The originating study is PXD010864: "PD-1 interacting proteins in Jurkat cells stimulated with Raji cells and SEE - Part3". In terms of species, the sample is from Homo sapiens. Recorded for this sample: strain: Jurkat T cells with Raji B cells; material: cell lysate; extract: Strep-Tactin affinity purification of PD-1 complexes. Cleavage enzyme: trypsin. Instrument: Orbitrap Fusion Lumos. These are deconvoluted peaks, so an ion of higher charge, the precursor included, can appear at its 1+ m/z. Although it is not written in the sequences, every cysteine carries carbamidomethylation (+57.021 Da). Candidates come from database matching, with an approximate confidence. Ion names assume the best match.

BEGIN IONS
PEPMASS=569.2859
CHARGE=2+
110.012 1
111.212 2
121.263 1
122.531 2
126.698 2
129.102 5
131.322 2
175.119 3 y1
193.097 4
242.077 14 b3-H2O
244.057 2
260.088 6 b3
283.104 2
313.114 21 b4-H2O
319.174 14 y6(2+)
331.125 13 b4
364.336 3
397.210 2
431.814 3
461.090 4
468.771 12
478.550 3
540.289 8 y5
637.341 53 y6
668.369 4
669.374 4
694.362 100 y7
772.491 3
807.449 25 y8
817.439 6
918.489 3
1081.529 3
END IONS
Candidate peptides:
#1 DGSALGPPGPNR [99%]
PTMs: none
Intensity explained: 78%
Cleavages seen: 6 of 11
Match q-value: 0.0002
Protein: Fc receptor-like A (FCRLA, Q7L513)
Protein positions: 115-126
Organism: Homo sapiens
Neutral mass: 1136.557 Da